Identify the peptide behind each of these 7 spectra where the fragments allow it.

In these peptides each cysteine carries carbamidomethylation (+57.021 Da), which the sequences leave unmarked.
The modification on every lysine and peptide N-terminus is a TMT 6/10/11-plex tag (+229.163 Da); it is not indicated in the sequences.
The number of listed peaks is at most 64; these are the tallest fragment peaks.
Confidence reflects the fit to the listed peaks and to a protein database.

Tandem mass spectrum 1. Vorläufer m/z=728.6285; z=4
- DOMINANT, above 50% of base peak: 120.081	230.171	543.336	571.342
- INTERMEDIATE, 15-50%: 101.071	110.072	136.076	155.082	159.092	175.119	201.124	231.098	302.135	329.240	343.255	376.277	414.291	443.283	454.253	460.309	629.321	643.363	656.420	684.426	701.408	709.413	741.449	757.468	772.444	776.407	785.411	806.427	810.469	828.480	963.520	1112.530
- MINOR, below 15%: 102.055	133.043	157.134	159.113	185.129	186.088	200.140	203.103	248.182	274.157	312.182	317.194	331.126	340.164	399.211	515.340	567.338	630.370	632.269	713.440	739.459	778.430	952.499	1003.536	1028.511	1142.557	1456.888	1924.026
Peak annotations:
175.119 y1
317.194 y3
454.253 y4
567.338 y5
709.413 y7
952.499 y9
1112.530 y10
343.255 b1
414.291 b2
543.336 b3
656.420 b4
757.468 b5
739.459 b5-H2O
515.340 a3
331.126 internal SGAD
102.055 immonium E
110.072 immonium H
120.081 immonium F
133.043 immonium C(cam)
230.171 intact tag
Best match: LAELTPGFSGADIANICNEAALHAAR [0.90]

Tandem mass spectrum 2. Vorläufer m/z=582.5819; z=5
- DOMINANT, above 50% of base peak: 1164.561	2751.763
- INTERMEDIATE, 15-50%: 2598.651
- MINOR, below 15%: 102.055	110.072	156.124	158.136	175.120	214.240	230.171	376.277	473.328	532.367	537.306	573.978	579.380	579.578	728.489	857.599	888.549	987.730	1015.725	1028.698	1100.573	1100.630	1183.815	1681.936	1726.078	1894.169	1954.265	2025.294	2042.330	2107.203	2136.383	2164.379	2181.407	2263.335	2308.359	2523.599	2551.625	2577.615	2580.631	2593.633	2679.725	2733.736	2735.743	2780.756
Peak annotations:
376.277 y1
532.367 y3
728.489 y5
1726.078 y12
1894.169 y14
1015.725 b3
1183.815 b5
1954.265 b10
2025.294 b11
2181.407 b12
2164.379 b12-NH3
987.730 a3
230.171 intact tag
Best match: KAKPAPSKTQARPVGVK [0.90]

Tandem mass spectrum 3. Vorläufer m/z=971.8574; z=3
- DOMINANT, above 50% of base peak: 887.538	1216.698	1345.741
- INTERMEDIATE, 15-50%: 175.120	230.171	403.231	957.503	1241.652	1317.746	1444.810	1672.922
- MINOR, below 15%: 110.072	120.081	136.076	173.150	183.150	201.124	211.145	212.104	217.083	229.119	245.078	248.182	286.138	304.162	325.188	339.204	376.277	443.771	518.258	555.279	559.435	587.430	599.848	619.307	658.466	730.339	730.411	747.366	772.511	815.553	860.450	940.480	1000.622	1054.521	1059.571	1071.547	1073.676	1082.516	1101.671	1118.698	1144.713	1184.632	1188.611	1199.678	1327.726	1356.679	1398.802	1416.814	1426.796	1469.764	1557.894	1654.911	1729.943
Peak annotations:
175.120 y1
304.162 y2
403.231 y3
518.258 y4
619.307 y5
747.366 y6
860.450 y7
957.503 y8
1071.547 y9
1184.632 y10
1241.652 y11
1356.679 y12
1469.764 y13
587.430 b1
658.466 b2
772.511 b3
887.538 b4
1000.622 b5
1101.671 b6
1216.698 b7
1345.741 b8
1444.810 b9
1557.894 b10
1672.922 b11
1729.943 b12
730.339 y6-NH3
940.480 y8-NH3
1054.521 y9-NH3
1199.678 b7-NH3
599.848 b7-H2O^2+
1327.726 b8-H2O
1426.796 b9-H2O
1654.911 b11-H2O
559.435 a1
1073.676 a6
1317.746 a8
1416.814 a9
183.150 internal PI-CO
201.124 internal DI-CO
211.145 internal PI
212.104 internal NP
217.083 internal TD
229.119 internal DI
245.078 internal DE
286.138 internal LDG
325.188 internal LNP
339.204 internal PIQ
555.279 internal PIQTD
230.171 intact tag
Best match: KANDITDEVLDGLNPIQTDVER [0.99]

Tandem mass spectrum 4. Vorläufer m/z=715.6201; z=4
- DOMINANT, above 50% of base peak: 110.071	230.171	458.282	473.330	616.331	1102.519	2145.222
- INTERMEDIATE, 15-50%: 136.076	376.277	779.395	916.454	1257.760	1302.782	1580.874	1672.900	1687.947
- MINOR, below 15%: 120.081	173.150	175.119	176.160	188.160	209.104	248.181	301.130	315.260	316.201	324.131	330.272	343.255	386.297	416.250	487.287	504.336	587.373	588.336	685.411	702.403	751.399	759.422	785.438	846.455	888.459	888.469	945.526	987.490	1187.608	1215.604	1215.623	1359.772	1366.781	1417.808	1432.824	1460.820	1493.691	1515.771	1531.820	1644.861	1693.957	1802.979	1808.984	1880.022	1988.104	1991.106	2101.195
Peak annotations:
376.277 y1
504.336 y2
1366.781 y8
1644.861 y10
416.250 b1
487.287 b2
616.331 b3
779.395 b4
916.454 b5
987.490 b6
1102.519 b7
1215.604 b8
1493.691 b10
587.373 y3-CH4SO
702.403 y4-CH4SO
759.422 y5-CH4SO
846.455 y6-CH4SO
945.526 y7-CH4SO
1302.782 y8-CH4SO
1417.808 y9-CH4SO
1580.874 y10-CH4SO
1693.957 y11-CH4SO
1808.984 y12-CH4SO
1880.022 y13-CH4SO
588.336 a3
751.399 a4
888.459 a5
1187.608 a8
324.131 internal HAD
110.071 immonium H
136.076 immonium Y
230.171 intact tag
Best match: WAEYHADIYDKVSGDM[+15.9949]QK [0.99]

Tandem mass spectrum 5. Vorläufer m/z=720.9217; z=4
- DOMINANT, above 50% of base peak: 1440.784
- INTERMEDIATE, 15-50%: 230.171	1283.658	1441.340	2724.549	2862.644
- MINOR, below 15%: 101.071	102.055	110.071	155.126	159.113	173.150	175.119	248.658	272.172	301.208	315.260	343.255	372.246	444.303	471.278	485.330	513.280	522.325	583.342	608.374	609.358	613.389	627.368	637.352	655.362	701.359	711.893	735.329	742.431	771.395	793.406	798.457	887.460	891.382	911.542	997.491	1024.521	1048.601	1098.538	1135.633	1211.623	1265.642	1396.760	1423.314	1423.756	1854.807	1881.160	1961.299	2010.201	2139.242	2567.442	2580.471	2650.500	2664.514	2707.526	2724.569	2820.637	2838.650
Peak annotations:
175.119 y1
272.172 y2
1881.160 y12
2010.201 y13
2139.242 y14
2580.471 y18
301.208 b1
372.246 b2
485.330 b3
613.389 b4
742.431 b5
101.071 immonium Q
102.055 immonium E
230.171 intact tag
Best match: AALQEEEQASKQINPKRPR [0.90]

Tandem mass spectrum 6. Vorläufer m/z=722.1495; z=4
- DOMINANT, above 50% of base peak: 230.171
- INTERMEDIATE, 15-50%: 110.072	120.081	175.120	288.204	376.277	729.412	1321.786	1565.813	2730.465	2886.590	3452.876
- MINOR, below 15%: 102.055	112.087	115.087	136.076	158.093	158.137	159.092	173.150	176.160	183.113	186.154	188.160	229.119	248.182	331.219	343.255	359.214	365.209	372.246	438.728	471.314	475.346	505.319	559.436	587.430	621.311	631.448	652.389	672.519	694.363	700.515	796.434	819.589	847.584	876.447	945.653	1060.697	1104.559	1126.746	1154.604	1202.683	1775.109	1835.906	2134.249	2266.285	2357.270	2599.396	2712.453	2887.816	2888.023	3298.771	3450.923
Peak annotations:
175.120 y1
288.204 y2
796.434 y6
359.214 b1
621.311 b3
1565.813 b9
158.093 y1-NH3
331.219 a1
102.055 immonium E
110.072 immonium H
112.087 immonium R-NH3
120.081 immonium F
230.171 intact tag
Best match: EFDLTKEEDLAALRHEIELR [0.90]

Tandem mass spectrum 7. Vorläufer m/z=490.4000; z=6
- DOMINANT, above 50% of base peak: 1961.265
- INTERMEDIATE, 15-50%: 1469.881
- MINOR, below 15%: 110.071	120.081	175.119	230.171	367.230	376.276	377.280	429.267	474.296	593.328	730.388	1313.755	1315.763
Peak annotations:
376.276 y1
593.328 y3
730.388 y4
367.230 b1
110.071 immonium H
120.081 immonium F
230.171 intact tag
Best match: HM[+15.9949]ENCKQEMFTCHHCGK [0.45]; else HMENCKQEM[+15.9949]FTCHHCGK [0.45]
The fragments leave the site open.

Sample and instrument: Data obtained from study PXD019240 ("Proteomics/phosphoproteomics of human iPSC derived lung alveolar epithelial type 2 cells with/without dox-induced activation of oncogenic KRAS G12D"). The material is from Homo sapiens. Proteins were subjected to digestion with trypsin. Instrument of acquisition: Q Exactive HF-X. These are deconvoluted peaks, so an ion of higher charge, the precursor included, can appear at its 1+ m/z.